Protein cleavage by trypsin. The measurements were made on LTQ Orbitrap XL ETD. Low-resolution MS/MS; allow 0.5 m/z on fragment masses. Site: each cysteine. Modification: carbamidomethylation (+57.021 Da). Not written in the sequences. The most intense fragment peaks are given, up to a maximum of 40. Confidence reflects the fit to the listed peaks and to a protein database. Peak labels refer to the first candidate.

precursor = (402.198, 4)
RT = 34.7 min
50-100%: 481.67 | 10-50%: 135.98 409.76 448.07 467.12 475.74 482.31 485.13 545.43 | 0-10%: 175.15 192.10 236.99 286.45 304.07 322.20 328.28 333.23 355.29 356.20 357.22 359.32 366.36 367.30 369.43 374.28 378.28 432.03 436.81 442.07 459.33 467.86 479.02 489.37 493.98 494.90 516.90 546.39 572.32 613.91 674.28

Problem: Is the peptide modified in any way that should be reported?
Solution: Negative.

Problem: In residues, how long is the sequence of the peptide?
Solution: Peptide length = 13 residues.

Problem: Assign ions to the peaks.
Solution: imm. Y = 135.98, y1 = 175.15, y2 = 304.07, y10³⁺ = 409.76, y11-H2O³⁺ = 442.07, y11³⁺ = 448.07, y7²⁺ or b8²⁺ = 467.12, y12-H2O³⁺ = 475.74, y12³⁺ = 481.67, y4 or y9²⁺ = 545.43, y10²⁺ = 613.91, y5 = 674.28

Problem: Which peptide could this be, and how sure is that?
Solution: YTDHGVMKELQER, 99%

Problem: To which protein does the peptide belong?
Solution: RNA helicase (TCDM_04204, V5B1V6), residues 401 to 413.